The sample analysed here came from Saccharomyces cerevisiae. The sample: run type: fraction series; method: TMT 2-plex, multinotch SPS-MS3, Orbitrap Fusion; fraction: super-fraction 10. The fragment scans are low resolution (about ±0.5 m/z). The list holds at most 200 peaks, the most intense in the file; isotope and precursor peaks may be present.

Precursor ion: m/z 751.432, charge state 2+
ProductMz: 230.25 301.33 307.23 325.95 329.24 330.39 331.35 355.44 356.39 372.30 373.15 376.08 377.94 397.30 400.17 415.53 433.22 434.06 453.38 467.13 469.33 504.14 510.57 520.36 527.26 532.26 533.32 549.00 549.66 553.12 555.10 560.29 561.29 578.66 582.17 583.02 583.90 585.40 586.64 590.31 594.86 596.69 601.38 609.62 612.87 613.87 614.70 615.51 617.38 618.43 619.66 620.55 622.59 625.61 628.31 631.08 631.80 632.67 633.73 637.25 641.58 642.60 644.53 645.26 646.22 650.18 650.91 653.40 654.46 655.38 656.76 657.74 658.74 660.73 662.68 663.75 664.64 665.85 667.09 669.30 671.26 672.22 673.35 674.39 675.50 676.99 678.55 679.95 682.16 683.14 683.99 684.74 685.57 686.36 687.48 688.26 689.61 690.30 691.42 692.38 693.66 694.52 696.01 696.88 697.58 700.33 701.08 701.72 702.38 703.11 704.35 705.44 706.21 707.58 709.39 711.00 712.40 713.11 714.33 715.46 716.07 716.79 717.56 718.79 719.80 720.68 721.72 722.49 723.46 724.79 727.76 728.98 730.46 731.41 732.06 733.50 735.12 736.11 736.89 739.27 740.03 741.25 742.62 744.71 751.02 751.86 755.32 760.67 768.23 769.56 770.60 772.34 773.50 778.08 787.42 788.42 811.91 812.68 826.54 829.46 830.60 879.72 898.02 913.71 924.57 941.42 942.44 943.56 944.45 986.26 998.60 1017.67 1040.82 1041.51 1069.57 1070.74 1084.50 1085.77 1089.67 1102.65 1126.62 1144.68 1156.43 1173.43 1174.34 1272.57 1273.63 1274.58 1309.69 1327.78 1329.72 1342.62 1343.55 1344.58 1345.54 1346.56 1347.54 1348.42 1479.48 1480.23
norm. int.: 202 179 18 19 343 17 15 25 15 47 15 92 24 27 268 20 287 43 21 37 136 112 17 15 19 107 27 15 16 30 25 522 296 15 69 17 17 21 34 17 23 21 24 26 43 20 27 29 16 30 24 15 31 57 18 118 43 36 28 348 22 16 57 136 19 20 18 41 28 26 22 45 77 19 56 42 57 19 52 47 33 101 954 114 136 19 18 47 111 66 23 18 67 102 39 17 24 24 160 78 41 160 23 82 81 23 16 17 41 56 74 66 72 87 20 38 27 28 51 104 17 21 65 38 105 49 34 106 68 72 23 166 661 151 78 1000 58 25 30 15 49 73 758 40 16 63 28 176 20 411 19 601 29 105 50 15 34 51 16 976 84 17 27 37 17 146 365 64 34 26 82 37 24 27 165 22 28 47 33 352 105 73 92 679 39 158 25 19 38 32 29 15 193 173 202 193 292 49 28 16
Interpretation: [TMT6plex]-VAC[Carbamidomethyl]LGPNGAGK[TMT6plex]
Confidence: 0.99
Modifications: a TMT 6/10/11-plex tag on the N-terminus, carbamidomethylation on C3 and a TMT 6/10/11-plex tag on K11
Molecular formula: C59[13C]8H114N16[15N]2O18S
Monoisotopic mass: 1500.8488 Da
Explained intensity: 46%
Backbone bonds with an ion: 10 of 10
Organism: Saccharomyces cerevisiae
Order taken from the database: none
Fragment ions:
- a1, 301.33
- b1, 329.24
- a2, 372.30
- y1, 376.08
- b2, 400.17
- y2, 433.22
- y2 isotope, 434.06
- y3, 504.14
- a3, 532.26
- b3, 560.29
- a4, 645.26
- b4, 673.35
- b4 isotope, 674.39
- y5, 675.50
- b5-H2O, 712.40
- b5, 730.46
- b5 isotope, 731.41
- precursor-H2O^2+, 742.62
- y6, 772.34
- y6 isotope, 773.50
- y7, 829.46
- y7 isotope, 830.60
- b7, 941.42
- y8, 942.44
- y8 isotope, 943.56
- b8, 998.60
- b9, 1069.57
- b9 isotope, 1070.74
- y9, 1102.65
- b10, 1126.62
- y10, 1173.43
- y10 isotope, 1174.34